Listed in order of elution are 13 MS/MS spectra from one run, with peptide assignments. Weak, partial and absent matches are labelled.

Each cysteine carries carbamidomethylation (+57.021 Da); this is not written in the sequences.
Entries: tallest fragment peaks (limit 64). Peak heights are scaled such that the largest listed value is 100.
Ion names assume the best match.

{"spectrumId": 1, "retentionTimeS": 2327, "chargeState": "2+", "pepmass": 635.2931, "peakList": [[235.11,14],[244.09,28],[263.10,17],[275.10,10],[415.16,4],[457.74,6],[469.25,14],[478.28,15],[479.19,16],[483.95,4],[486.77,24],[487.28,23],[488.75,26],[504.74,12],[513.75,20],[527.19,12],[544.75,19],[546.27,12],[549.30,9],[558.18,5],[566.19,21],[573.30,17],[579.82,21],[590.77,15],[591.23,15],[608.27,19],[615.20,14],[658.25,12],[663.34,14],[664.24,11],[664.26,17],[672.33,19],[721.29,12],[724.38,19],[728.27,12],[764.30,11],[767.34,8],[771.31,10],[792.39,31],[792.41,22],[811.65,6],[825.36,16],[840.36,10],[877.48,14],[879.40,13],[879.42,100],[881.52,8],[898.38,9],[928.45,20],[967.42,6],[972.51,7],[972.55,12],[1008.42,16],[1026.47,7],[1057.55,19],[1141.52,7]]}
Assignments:
ion	m/z
y4	478.28
y5 +A	549.30
y6 +N	663.34
y7 +Q[Deamidated]	792.39
y8 +S	879.42
y9++ +F	513.75
y10 +D	1141.52
b3 +AGD	244.09
y9-H2O++	504.74
y11-H2O++	590.77
b10-H2O	1008.42
What it could be:
- AGDFSQ[Deamidated]NAFSPK (strong)
- AGDFSQN[Deamidated]AFSPK (very weak)

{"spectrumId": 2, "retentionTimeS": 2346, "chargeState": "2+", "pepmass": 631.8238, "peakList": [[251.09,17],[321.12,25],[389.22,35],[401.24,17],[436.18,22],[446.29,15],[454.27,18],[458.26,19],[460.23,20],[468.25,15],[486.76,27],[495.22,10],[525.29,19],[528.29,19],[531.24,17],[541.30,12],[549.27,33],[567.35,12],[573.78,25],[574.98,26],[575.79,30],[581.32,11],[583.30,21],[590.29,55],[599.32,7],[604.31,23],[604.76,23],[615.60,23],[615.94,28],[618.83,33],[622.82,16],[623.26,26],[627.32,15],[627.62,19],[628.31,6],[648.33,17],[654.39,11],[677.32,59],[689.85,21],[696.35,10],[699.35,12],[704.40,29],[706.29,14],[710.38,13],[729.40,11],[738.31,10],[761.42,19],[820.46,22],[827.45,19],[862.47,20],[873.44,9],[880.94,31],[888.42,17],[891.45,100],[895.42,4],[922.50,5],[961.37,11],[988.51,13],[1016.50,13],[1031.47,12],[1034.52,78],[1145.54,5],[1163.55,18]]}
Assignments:
ion	m/z
y3 +ECK	436.18
y4 +I	549.27
y5 +V	648.33
y6 +L	761.42
y7 +T	862.47
y9 +N[Deamidated]G	1034.52
y10 +E	1163.55
b8	827.45
y9-H2O	1016.50
y10-H2O	1145.54
b7-H2O	696.35
p-H2O++	622.82
What it could be:
- VEN[Deamidated]GTLVIECK (strong)

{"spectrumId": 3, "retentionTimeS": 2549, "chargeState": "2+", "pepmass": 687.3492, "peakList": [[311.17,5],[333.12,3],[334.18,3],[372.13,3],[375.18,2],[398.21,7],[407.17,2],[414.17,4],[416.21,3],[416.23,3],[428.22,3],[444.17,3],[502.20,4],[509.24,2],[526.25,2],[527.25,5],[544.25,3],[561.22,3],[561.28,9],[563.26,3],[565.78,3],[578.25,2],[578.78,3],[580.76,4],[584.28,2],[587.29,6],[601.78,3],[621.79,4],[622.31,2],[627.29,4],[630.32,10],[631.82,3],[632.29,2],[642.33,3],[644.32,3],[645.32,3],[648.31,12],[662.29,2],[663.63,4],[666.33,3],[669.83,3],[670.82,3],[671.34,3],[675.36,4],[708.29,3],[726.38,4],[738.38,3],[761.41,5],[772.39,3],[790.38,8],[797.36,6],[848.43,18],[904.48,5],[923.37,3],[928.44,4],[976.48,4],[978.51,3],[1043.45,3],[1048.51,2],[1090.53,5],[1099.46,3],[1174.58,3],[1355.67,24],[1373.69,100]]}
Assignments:
ion	m/z
y5	561.28
y6 +S	648.31
y7 +L	761.41
y8 +S	848.43
y9 +Q	976.48
y10 +N	1090.53
y11++ +T[Dehydrated]	587.29
b4	398.21
b7 +QSL	726.38
b9 +SD	928.44
y6-H2O	630.32
y8-NH3++	416.21
y11-NH3++	578.78
b5-NH3	509.24
p	1373.69
int. IT[Dehydrated]N	311.17
What it could be:
- SIT[Dehydrated]NQSLSDLDAK (strong)
- S[Dehydrated]ITNQSLSDLDAK (very weak)

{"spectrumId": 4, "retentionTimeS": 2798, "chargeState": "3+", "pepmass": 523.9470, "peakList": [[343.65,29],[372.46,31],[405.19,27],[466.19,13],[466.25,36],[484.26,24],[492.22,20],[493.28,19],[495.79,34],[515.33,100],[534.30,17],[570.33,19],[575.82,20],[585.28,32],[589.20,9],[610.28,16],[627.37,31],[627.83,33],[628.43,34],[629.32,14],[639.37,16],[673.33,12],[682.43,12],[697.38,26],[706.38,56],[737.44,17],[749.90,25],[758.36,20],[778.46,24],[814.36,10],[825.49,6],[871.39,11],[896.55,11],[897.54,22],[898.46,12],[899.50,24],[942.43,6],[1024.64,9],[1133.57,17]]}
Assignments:
ion	m/z
y4	515.33
y5 +L	628.43
y8 +GS[Dehydrated]A	825.49
y10 +KA	1024.64
y11++ +D	570.33
y14++ +GTN	706.38
y15++ +S	749.90
b10	871.39
b11 +A	942.43
b13++ +LN	585.28
y6-NH3	682.43
y14-H2O++	697.38
What it could be:
- ASGTNDKAGS[Dehydrated]ALNLLR (moderate)
- ASGTND[Dehydrated]KAGSALNLLR (very weak)

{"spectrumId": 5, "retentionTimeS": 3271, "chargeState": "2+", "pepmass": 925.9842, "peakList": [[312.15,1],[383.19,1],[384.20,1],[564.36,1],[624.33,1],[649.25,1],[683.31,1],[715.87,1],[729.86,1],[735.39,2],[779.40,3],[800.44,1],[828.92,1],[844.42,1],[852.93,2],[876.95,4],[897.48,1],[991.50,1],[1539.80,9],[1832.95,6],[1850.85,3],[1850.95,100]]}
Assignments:
ion	m/z
y14	1539.80
b3 +VPD	312.15
b4 +A	383.19
b14++	729.86
b15++ +V	779.40
b16++ +F	852.93
b16-NH3++	844.42
p	1850.95
What it could be:
- VPDAPSHFQHTAGLVFK (strong)

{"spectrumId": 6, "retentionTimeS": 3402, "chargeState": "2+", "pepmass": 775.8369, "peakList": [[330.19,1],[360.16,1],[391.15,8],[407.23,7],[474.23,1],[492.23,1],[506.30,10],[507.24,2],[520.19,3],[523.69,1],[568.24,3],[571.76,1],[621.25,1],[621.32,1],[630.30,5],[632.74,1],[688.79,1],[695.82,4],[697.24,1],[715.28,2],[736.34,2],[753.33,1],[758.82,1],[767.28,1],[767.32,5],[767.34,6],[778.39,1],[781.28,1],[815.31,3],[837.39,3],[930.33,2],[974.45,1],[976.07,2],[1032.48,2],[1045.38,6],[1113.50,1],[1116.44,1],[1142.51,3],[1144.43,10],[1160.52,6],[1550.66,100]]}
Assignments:
ion	m/z
y3 +PYK	407.23
y4 +V	506.30
y5 +D	621.32
y6 +D	736.34
y7 +T	837.39
y8 +H	974.45
y10 +EG	1160.52
y11++ +V	630.30
y12++ +M	695.82
b3 +CMV	391.15
b4 +E	520.19
b7 +GHT	815.31
b8 +D	930.33
b9 +D	1045.38
b10 +V	1144.43
b11++ +P	621.25
y6-NH3++	360.16
y9-H2O++	507.24
y10-H2O	1142.51
y10-H2O++	571.76
a10	1116.44
p-NH3++	767.32
p	1550.66
What it could be:
- CMVEGHTDDVPYK (very strong)

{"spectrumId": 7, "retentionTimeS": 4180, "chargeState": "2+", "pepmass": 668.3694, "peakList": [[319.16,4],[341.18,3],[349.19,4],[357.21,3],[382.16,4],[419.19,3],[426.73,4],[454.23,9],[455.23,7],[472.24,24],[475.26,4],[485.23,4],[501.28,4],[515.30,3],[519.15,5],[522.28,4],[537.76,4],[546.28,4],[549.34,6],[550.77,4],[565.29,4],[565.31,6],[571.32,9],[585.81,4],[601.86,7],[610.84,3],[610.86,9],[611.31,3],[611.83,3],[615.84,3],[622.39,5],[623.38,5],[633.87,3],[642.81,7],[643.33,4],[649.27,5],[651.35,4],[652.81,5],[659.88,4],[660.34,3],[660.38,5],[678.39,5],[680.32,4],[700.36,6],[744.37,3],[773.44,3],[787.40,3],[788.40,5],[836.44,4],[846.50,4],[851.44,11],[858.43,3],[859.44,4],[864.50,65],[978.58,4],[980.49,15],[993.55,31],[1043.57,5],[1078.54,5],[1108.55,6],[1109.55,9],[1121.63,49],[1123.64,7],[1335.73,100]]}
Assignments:
ion	m/z
y5	549.34
y8 +PFA	864.50
y9 +E	993.55
y10 +K	1121.63
y11++ +V	610.86
b4	472.24
b7 +PFA	787.40
b4-H2O	454.23
p	1335.73
int. VKE	357.21
int. PFAALA	571.32
What it could be:
- DVKEPFAALAFK (very strong)

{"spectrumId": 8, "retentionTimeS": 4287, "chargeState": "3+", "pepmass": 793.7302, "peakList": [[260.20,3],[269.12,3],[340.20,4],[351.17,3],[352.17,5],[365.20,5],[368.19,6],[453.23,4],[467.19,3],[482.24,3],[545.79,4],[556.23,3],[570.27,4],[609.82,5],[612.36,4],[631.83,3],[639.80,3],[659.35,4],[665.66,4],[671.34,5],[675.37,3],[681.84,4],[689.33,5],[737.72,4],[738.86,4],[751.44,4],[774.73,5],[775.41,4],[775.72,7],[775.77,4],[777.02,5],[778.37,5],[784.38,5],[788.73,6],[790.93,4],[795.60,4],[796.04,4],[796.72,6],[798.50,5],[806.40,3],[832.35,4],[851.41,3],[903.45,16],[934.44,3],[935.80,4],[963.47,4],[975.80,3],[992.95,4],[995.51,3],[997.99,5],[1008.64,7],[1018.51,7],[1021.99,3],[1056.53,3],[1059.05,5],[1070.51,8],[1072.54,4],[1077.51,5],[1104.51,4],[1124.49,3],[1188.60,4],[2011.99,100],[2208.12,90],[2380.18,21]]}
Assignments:
ion	m/z
y2 +LK	260.20
y6	675.37
y7 +M	806.40
y8 +P	903.45
y15++	851.41
y18 +PNV	2011.99
y20 +PV	2208.12
b3 +GNP	269.12
b4 +V	368.19
b13++	681.84
b14++ +N	738.86
y18-NH3++	997.99
b4-NH3	351.17
b15-H2O++	778.37
a4	340.20
What it could be:
- GNPVPNVAHFDLTNPMASQQ[Deamidated]LK (weak)
- GNPVPNVAHFDLTNPMASQ[Deamidated]QLK (weak)

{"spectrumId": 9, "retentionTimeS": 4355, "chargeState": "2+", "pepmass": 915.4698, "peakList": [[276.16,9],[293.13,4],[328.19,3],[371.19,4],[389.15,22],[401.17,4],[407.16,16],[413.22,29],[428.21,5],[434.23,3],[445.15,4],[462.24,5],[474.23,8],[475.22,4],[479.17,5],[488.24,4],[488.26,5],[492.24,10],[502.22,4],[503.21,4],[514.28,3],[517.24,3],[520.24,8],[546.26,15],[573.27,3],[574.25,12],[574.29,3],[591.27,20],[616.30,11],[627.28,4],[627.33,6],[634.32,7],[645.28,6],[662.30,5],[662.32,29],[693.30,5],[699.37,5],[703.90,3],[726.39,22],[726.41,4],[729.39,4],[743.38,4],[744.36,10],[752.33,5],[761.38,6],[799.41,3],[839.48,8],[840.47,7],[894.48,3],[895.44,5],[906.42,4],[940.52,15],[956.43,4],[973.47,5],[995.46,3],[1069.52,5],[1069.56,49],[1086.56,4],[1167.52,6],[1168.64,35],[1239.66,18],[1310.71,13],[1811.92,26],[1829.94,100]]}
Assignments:
ion	m/z
y2 +TR	276.16
y3 +H	413.22
y5 +DV	627.33
y6 +V	726.39
y7 +I	839.48
y8 +T	940.52
y9 +Q[Deamidated]	1069.56
y10 +V	1168.64
y11 +A	1239.66
y12 +A	1310.71
b3 +EYN	407.16
b4 +L	520.24
b5 +A	591.27
b6 +A	662.32
b7 +V	761.38
y13-NH3++	703.90
b3-H2O	389.15
b4-H2O	502.22
b4-NH3	503.21
b5-H2O	573.27
b5-NH3	574.25
b6-NH3	645.28
b7-H2O	743.38
b7-NH3	744.36
b9-H2O	973.47
b10-H2O	1086.56
a4	492.24
p	1829.94
int. IVD	328.19
int. YNLA	462.24
What it could be:
- EYNLAAVQ[Deamidated]TIVDVHTR (very strong)

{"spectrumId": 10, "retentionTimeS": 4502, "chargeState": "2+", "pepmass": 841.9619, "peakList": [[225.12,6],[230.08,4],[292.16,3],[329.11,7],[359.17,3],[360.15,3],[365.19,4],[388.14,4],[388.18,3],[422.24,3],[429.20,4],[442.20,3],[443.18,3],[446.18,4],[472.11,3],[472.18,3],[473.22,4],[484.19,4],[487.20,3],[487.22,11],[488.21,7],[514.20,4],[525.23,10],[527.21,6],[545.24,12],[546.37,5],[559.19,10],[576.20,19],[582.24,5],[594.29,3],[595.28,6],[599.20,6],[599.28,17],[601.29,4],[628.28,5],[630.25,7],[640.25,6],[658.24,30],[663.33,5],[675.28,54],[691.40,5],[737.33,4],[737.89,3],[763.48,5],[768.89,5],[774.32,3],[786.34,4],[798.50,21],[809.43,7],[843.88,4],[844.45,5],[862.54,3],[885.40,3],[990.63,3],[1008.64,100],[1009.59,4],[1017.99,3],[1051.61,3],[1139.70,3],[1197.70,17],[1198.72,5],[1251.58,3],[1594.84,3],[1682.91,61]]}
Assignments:
ion	m/z
y8	798.50
y10 +PL	1008.64
y11 +M	1139.70
y14++ +NAG	691.40
b5	487.22
b7 +GM	675.28
b9 +PL	885.40
y10-H2O	990.63
b6-NH3	527.21
b7-NH3	658.24
p	1682.91
int. DN	230.08
int. SDNA	388.14
What it could be:
- VSDNAGMPLPGVSVLVK (very weak)

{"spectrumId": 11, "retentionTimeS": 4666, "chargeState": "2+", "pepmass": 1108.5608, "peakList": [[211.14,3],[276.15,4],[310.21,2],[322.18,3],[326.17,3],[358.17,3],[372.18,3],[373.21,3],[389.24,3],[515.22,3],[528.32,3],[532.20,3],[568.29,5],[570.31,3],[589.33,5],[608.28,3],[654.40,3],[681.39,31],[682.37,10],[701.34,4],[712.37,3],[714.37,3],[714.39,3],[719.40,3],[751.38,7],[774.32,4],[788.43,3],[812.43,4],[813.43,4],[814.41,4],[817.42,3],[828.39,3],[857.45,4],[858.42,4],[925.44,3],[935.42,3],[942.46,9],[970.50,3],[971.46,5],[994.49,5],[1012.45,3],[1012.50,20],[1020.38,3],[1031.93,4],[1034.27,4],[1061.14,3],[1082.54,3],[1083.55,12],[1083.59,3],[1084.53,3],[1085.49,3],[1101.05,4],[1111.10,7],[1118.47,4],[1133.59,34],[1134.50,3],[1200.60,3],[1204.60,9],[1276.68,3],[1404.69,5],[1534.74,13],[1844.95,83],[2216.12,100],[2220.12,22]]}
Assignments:
ion	m/z
y2 +EK	276.15
y3 +I	389.24
y6 +YAQ	751.38
y10	1133.59
y11 +A	1204.60
y13 +Q[Deamidated]A	1404.69
y17	1844.95
b3 +EEI	372.18
b6 +PLV	681.39
b7 +M	812.43
b9 +Q[Deamidated]A	1012.50
b10 +A	1083.55
y18-H2O++	970.50
b9-H2O	994.49
p	2216.12
int. PLV	310.21
What it could be:
- EEIPLVMQ[Deamidated]AAPADVYAQIEK (moderate)

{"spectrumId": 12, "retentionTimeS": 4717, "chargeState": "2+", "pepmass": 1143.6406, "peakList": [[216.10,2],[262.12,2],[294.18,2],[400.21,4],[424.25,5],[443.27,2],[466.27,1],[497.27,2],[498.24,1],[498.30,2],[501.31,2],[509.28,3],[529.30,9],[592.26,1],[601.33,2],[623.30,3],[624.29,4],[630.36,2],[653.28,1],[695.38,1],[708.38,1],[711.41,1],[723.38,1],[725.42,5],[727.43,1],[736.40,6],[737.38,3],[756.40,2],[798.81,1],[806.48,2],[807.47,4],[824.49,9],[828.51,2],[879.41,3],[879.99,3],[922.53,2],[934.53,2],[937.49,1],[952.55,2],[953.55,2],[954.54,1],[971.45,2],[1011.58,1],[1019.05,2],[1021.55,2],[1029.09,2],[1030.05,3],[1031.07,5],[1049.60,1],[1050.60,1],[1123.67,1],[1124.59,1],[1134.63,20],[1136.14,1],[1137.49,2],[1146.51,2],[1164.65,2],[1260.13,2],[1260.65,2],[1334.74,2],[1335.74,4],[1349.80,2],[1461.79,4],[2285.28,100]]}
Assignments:
ion	m/z
y2 +FK	294.18
y4 +TN	509.28
y5 +N	623.30
y6 +L	736.40
y9 +ISL	1049.60
y12 +GIN[Deamidated]	1334.74
b5	529.30
b7 +PV	725.42
b8 +V	824.49
b9 +Q	952.55
y11-H2O++	630.36
y13-NH3++	723.38
y19-H2O++	1021.55
b4-H2O	424.25
b8-H2O	806.48
b8-NH3	807.47
b9-H2O	934.53
p-H2O++	1134.63
b9 isotope	953.55
y9 isotope	1050.60
y12 isotope	1335.74
What it could be:
- IITNSPVVQGIN[Deamidated]ISLLNTNFK (weak)
- IITNSPVVQGINISLLNTNFK with an M+1 precursor (very weak)
- IITNSPVVQGINISLLN[Deamidated]TNFK (very weak)

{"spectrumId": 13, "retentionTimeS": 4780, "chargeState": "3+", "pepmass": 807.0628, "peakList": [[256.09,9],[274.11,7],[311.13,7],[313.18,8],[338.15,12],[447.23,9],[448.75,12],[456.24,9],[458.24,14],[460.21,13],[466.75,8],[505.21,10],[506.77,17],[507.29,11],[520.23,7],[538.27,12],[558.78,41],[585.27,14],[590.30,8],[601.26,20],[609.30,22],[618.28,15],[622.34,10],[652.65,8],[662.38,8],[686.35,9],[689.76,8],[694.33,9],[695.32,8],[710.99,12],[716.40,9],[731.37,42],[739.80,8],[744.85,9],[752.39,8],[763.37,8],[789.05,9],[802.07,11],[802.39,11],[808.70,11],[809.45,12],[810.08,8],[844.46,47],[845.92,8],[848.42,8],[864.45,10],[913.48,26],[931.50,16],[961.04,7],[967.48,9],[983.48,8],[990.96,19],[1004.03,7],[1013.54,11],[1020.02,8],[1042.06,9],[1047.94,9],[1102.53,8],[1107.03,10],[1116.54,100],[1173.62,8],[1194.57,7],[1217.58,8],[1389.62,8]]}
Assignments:
ion	m/z
y6	848.42
y9 +PGN	1116.54
y9++	558.78
y10 +T	1217.58
y10++	609.30
y12 +N[Deamidated]G	1389.62
y12++	695.32
y13++ +V	744.85
b5	618.28
b6 +L	731.37
b7 +L	844.46
b8 +S	931.50
b5-NH3	601.26
b8-H2O	913.48
b9-NH3	1013.54
a5	590.30
What it could be:
- QFQDVLLSVN[Deamidated]GTPGNFYDYLK (strong)

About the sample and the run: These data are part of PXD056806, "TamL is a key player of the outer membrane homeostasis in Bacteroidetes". The sample was taken from Flavobacterium johnsoniae. Experimental condition: medium: CYE medium. Proteolytic enzyme: trypsin. The mass spectrometer used for acquisition was timsTOF Pro.